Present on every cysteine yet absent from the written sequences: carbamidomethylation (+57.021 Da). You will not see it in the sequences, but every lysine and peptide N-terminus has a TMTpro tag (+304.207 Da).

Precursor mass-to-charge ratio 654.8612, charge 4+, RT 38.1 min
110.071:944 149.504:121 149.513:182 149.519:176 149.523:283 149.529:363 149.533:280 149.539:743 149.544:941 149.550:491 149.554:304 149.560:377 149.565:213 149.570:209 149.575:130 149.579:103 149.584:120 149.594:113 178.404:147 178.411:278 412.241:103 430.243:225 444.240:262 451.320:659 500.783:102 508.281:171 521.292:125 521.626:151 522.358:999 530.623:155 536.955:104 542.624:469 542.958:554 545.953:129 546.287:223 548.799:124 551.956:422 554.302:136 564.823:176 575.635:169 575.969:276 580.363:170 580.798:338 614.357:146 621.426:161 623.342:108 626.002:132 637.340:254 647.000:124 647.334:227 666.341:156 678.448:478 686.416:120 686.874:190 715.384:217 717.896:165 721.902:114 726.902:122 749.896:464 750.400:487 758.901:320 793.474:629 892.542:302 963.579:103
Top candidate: INM(ox)AHLCIVGSHAVN(deam)GVAK
Match confidence: 0.99
Precursor mass error: -0.6 ppm
Bond coverage: 14 of 18
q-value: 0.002
Protein: Glycogen phosphorylase, liver form (PYGL, P06737)
Organism: Homo sapiens
Measured neutral mass: 2615.416 Da
Stretches of unproven order: I1-H5
Assigned peaks: imm. H 110.07, b5^2 444.24, y1 451.32, b6^2 500.78, y2 522.36, b12^3 551.96, b13^3 575.64, b13^3+i 575.97, b7^2 580.80, y3 621.43, b8^2 637.34, b15^3 647.00, b15^3+i 647.33, y4 678.45, b4-CH4SO 686.42, b9^2 686.87, b10^2 715.38, b11-H2O^2 749.90, b11-H2O^2+i 750.40, b11^2 758.90, y5 793.47, y6 892.54, y7 963.58

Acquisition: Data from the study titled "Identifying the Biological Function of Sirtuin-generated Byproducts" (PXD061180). Taxon: Homo sapiens. The proteins were cleaved with trypsin. Which instrument and fragmentation? Orbitrap Fusion Lumos and HCD.